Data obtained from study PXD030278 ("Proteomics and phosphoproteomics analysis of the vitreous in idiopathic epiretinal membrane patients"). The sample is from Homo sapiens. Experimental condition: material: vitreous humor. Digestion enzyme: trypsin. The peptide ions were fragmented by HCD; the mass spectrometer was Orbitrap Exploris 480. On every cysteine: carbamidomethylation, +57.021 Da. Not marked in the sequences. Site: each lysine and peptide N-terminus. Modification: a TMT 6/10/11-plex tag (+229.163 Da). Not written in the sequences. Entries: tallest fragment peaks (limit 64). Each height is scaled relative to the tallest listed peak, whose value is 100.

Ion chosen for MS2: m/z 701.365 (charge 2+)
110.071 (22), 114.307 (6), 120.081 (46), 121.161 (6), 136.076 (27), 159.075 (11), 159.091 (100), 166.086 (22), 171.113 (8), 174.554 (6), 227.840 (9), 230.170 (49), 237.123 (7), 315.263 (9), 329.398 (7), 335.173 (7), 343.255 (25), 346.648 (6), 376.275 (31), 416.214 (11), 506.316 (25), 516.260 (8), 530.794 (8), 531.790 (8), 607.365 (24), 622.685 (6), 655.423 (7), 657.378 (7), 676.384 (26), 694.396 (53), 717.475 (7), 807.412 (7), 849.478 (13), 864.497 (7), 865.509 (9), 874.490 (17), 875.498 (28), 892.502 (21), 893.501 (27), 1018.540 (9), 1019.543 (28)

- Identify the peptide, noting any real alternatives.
  IYTSPTWSAF (firm, 99%)

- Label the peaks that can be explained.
  120.081 (Imm-F); 136.076 (Imm-Y); 159.075 (int SA); 159.091 (Imm-W); 166.086 (y(1)); 230.170 (intact tag); 237.123 (y(2)); 343.255 (b(1)); 506.316 (b(2)); 607.365 (b(3)); 676.384 (b(4)-H2O); 694.396 (b(4)); 864.497 (a(6)); 874.490 (b(6)-H2O); 892.502 (b(6))

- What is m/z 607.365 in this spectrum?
  At m/z 607.365 the ion is b(3), which denotes the first 3 residues (IYT), charge 1+.

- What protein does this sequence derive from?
  Galectin-3-binding protein (LGALS3BP, Q08380), residues 408 to 417.

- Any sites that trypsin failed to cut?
  No.

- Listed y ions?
  y1 and y2.